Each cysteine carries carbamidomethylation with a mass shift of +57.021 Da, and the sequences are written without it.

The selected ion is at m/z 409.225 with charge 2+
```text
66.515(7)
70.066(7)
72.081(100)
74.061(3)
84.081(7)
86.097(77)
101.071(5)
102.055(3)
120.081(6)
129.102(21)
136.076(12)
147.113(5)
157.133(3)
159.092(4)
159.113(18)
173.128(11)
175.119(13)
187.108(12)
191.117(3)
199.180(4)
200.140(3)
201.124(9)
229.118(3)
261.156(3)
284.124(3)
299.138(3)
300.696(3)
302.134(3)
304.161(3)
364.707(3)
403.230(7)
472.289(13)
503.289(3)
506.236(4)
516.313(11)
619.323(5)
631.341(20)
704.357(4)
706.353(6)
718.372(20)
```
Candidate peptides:
* VSDLVER: almost certain
Elemental formula: C34H60N10O13 | Theoretical neutral mass: 816.4341 Da | Share of listed intensity explained: 67% | Backbone bonds with an ion: 6 of 6 | From protein: ATP-dependent RNA helicase p47 (GL50803_0016376, A0A644F7Y3) | Location: 201-207 | Species: Giardia intestinalis | Order not shown by the fragments: none
Ions assigned:
72.08 → immonium V
86.10 → immonium L/I
718.37 → y6
631.34 → y5
159.11 → a2
175.12 → y1
187.11 → b2
516.31 → y4
201.12 → int. DL-CO
403.23 → y3
302.13 → b3
284.12 → b3-H2O
229.12 → int. DL
102.06 → immonium E
304.16 → y2

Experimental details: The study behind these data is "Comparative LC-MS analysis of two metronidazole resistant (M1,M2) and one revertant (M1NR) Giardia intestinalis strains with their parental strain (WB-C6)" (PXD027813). Sampled organism(s): Giardia lamblia ATCC 50803. Trophozoites grown to 80% confluence in TYI-S-33, PBS-washed pellets lysed in octyl glucopyranoside/6 M urea, reduced, alkylated, on-filter trypsin digest; label-free 150 min C18 reversed-phase gradient on Q Exactive Plus Orbitrap. The proteins were cleaved with trypsin. The measurements used Q Exactive Plus as the mass spectrometer and HCD for fragmentation.